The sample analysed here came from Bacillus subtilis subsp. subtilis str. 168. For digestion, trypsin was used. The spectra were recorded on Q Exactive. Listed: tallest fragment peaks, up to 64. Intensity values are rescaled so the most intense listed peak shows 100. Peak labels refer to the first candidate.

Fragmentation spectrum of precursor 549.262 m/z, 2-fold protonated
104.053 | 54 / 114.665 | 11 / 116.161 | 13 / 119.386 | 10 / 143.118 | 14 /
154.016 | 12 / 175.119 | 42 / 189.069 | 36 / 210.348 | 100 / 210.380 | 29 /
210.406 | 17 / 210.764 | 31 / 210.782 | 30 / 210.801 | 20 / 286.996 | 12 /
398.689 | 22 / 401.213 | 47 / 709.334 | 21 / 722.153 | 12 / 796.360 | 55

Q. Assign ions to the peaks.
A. 175.119 is y_1; 401.213 is y_3; 709.334 is y_6; 796.360 is y_7; 398.689 is y_7++; 189.069 is b_2; 104.053 is imm. M

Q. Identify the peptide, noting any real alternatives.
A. MGLSGNHPER
Chance of being right: 99%
Not ruled out: none in contention

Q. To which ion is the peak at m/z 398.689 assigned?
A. At m/z 398.689: y_7++, corresponding to the last 7 residues (SGNHPER), charge 2+.

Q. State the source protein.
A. ATP-dependent RecD2 DNA helicase (recD2, O34481), residues 219 to 228.